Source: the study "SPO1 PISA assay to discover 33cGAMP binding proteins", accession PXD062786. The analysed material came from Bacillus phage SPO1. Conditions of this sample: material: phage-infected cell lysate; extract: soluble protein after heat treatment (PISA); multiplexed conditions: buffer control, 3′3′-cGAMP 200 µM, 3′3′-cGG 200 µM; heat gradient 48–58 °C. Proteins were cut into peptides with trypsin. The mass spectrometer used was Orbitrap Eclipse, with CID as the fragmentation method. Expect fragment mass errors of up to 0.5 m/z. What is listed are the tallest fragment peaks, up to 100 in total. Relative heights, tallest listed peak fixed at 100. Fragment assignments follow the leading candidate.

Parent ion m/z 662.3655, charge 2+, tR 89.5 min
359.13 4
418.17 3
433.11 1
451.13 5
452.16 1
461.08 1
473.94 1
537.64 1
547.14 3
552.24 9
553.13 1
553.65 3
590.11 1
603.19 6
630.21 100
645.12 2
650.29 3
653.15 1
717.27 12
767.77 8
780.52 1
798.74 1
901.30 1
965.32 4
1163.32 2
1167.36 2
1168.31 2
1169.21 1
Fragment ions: 603.19 [y5], 359.13 [y3], 965.32 [b6]
ID: [+304.2071]-GVM[+15.9949]IEDIAR
Est. probability: 90%
Calculated monoisotopic mass: 1322.7189 Da | Precursor mass error: -1.8 ppm | Backbone bonds with an ion: 2 of 8 | Order not shown by the fragments: G1-I4, E5-D6, I7-R9